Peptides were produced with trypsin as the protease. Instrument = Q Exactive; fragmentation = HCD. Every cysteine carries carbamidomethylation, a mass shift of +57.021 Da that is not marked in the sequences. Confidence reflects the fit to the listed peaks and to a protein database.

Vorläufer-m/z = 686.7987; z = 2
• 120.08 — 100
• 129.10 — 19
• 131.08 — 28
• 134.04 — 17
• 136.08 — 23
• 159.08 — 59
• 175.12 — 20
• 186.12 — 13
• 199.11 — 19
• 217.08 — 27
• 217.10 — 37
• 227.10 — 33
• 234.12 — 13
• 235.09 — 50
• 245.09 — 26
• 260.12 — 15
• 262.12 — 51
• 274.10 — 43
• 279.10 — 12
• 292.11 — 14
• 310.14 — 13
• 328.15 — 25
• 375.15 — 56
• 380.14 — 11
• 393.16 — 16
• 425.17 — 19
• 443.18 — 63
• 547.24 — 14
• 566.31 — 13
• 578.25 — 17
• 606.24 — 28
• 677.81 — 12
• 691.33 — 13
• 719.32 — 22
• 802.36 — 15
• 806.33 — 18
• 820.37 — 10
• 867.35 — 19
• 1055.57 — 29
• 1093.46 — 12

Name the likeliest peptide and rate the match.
{"FNPETDYLTGTD": "99%"}

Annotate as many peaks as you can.
120.08 → imm. F
443.18 → int(PETD)
159.08 → int(TG)
375.15 → y_4-H2O
262.12 → b_2
235.09 → y_2
274.10 → y_3-H2O
227.10 → int(PE)
606.24 → int(PETDY)
131.08 → int(TG-CO)
217.08 → y_2-H2O
245.09 → b_2-NH3
328.15 → int(PET)
136.08 → imm. Y
719.32 → int(PETDYL)
867.35 → b_7
199.11 → int(PE-CO)
134.04 → y_1
393.16 → y_4
260.12 → int(TGT)
292.11 → y_3
310.14 → int(PET-H2O)
234.12 → a_2
279.10 → int(DY)
1093.46 → y_10-H2O
380.14 → int(TDY)

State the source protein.
Aconitate hydratase, mitochondrial (ACO2, Q99798), residues 507 to 518.

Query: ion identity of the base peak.
Peak at m/z 120.08, assigned imm. F: the immonium ion of phenylalanine.

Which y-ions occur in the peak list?
y1, y2, y3 and y4.

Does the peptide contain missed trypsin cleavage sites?
There are none.